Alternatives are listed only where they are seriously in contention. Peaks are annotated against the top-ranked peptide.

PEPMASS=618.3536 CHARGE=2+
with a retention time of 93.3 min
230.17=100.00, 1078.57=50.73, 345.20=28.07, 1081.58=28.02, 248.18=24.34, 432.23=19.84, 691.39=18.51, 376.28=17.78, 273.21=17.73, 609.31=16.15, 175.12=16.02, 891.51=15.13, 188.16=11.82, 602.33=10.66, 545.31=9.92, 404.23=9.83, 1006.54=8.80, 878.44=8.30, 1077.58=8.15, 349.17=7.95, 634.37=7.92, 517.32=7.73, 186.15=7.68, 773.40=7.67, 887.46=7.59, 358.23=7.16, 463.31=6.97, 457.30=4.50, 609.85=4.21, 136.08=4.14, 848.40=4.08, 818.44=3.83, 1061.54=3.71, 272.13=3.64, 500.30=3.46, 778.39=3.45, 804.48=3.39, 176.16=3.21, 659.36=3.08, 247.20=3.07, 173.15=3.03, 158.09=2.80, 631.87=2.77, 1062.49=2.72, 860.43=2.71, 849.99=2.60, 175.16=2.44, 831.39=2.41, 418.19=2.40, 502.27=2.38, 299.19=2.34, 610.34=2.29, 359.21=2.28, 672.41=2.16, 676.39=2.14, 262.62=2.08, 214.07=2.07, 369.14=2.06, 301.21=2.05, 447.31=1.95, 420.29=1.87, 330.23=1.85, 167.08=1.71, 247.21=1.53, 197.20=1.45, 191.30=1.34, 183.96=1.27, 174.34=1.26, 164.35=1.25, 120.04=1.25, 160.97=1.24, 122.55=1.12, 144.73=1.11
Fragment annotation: {"y1+ +K(tmt)": 376.28, "y2+ +S": 463.31, "y4+ +GN": 634.37, "y5+ +G": 691.39, "y6+ +L": 804.48, "y7+ +S": 891.51, "b1+ +(tmt)-D": 345.20, "b2+ +S": 432.23, "b3+ +L": 545.31, "b4+ +G": 602.33, "b5+ +G": 659.36, "b6+ +N": 773.40, "b7+ +S": 860.43, "a2+": 404.23, "a3+": 517.32, "tag ion": 230.17}
Sequences that fit:
* (tmt)-DSLGGNSK(tmt) | 99%
Mods: a TMT 6/10/11-plex tag on the N-terminus and a TMT 6/10/11-plex tag on K8 | Molecular formula: C46[13C]8H92N12[15N]2O18 | Theoretical neutral mass: 1234.6923 Da | Error: +0.3 ppm | Intensity explained: 45% | Bonds covered: 7 of 7 | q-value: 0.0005 | Residues the ladder does not order: none

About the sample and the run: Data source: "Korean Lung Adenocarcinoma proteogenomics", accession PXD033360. Organism(s): Homo sapiens. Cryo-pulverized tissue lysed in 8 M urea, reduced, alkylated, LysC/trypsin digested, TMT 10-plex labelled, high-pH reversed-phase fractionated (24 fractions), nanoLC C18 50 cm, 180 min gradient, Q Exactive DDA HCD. Sample conditions: material: lung tissue; clinical group: never-smoker lung adenocarcinoma without EGFR or ALK alteration; extract: tryptic peptides, high-pH reversed-phase fraction, global proteome; fraction: 12. enzyme=trypsin. Acquisition: HCD on Q Exactive.